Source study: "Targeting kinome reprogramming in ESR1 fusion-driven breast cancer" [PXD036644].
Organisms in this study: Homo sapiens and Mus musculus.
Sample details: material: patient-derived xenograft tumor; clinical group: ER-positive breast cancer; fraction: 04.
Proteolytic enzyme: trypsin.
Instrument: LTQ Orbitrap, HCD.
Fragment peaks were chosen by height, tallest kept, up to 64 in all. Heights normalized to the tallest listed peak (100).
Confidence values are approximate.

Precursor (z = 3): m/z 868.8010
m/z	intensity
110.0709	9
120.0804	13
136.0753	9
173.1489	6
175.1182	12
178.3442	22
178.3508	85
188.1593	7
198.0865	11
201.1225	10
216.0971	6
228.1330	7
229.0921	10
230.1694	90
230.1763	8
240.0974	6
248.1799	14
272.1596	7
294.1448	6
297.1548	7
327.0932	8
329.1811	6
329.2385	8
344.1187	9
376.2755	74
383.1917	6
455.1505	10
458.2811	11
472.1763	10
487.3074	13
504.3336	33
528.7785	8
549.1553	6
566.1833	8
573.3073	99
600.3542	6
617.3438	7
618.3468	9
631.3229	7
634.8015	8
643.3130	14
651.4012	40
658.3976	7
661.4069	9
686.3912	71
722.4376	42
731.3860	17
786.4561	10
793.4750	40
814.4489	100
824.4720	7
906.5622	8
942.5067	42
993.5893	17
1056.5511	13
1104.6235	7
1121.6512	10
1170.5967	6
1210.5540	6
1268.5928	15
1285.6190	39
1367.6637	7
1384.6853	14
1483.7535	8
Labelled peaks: imm F at 120.0804, int(QS-H2O) at 198.0865, int(SL) at 201.1225, int(QS) at 216.0971, int(VQ) at 228.1330, int(NN) at 229.0921, whole tag at 230.1694, int(SLA) at 272.1596, int(QSL) at 329.1811, b1 at 329.2385, int(NND) at 344.1187, y1 at 376.2755, b2 at 458.2811, int(QNND) at 472.1763, y2-NH3 at 487.3074, y2 at 504.3336, b3 at 573.3073, y3 at 651.4012, a4 at 658.3976, b4 at 686.3912, y4 at 722.4376, a5 at 786.4561, y5 at 793.4750, b5 at 814.4489, y6 at 906.5622, b6 at 942.5067, y7 at 993.5893, b7 at 1056.5511, y8-NH3 at 1104.6235, y8 at 1121.6512, b8 at 1170.5967, b9-NH3 at 1268.5928, b9 at 1285.6190, b10-NH3 at 1367.6637, b10 at 1384.6853, b11 at 1483.7535
ID: [+229.1629]-VEDIQQNNDVVQSLAAFQK[+229.1629]
Certainty: high
Modifications: a TMT 6/10/11-plex tag on the N-terminus and a TMT 6/10/11-plex tag on K19
Elemental formula: C108[13C]8H188N28[15N]2O37
Explained intensity: 74%
Cleavages seen: 18 of 18
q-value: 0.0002
Source protein: Bifunctional apoptosis regulator (Bfar, Q8R079)
Residues: 103-121
Measured neutral mass: 2603.381 Da